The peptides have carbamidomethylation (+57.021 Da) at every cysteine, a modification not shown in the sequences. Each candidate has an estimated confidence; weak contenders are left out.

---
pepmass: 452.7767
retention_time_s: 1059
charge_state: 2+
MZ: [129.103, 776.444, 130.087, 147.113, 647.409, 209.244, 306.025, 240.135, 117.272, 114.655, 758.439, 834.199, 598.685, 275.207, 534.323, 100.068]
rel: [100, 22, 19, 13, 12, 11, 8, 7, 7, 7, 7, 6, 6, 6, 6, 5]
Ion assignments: 147.113 = y1 +K | 275.207 = y2 +K | 534.323 = y5 +SAT | 647.409 = y6 +L | 776.444 = y7 +E | 758.439 = b7 | 129.103 = y1-H2O | 130.087 = y1-NH3 | 240.135 = b2-H2O
Top hit: KELSATKK
Confidence: 0.99
Mods: none; Formula: C39H73N11O13; Monoisotopic mass: 903.5389 Da; Error: -0.1 ppm; Backbone bonds with an ion: 5 of 7; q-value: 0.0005; Source protein: Huntingtin (HTT, P42858); Residues: 90-97; Species: Homo sapiens; Neutral mass: 903.539 Da; Order not shown by the fragments: S4-T6

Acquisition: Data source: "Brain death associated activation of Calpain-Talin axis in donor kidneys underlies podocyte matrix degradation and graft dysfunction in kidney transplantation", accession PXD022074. Sample organism: Homo sapiens. Recorded for this sample: run type: fraction series; material: kidney cortex biopsy, pooled; fraction: gel slice 03. The digest was prepared with trypsin. Acquisition instrument: Q Exactive HF.